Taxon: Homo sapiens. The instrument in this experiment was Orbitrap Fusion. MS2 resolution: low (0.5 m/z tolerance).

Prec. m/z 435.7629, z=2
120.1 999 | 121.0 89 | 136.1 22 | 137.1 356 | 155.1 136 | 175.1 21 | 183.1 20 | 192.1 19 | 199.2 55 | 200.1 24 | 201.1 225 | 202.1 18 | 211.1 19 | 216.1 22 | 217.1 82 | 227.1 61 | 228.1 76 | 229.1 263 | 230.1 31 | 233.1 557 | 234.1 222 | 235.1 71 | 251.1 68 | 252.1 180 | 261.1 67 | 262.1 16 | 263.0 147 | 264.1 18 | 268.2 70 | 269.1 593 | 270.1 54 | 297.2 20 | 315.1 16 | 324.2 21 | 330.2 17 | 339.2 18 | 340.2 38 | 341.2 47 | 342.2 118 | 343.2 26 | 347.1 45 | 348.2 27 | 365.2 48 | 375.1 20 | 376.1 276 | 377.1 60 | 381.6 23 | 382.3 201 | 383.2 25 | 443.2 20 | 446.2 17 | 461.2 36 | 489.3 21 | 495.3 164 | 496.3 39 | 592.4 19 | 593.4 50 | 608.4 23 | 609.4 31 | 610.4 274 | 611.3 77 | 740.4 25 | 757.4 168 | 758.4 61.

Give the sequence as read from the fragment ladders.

The precursor ion (m/z 435.7629, charge 2+) has a neutral mass of 869.511 Da.

y fragments, read from the C-terminus, starting with one water and one proton (19.018):
y? 155.1: +136.1 = a gap (residues unknown)
y? 269.1: +114.0 = N
y? 382.3: +113.2 = L/I
y? 495.3: +113.0 = L/I
y? 610.4: +115.1 = D
y? 757.4: +147.0 = F
Subtracting the last y ion from MH+: 113.1 = L/I

Take a proton (1.007) as the start and read the b series from the N-terminus:
b2 261.1: +260.1 = a gap (could be E + M, or F + L/I, or L/I + M(+15.99), or P + Y, in either order)
b3 376.1: +115.0 = D
b4 489.3: +113.2 = L/I
What is left from the last b ion to MH+ less water: 363.2 = a gap (residues unknown)

Combined: LFDLLN[gap 136.1]. These steps give only the mass of each gap. L = Leu or Ile.

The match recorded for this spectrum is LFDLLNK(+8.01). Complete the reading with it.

Gap 136.1 -> K(+8.01) (136.109)
Its calculated mass is 869.510 Da, and the precursor gives 869.511.

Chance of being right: 99%
Peaks accounted for: 155.1 -> y_1; 269.1 -> y_2; 382.3 -> y_3; 495.3 -> y_4; 610.4 -> y_5; 757.4 -> y_6; 261.1 -> b_2; 376.1 -> b_3; 489.3 -> b_4; 137.1 -> y_1-H2O; 251.1 -> y_2-H2O; 252.1 -> y_2-NH3; 365.2 -> y_3-NH3; 592.4 -> y_5-H2O; 593.4 -> y_5-NH3; 740.4 -> y_6-NH3; 233.1 -> a_2; 461.2 -> a_4; 120.1 -> imm(F); 377.1 -> b_3 isotope; 383.2 -> y_3 isotope; 496.3 -> y_4 isotope; 611.3 -> y_5 isotope; 758.4 -> y_6 isotope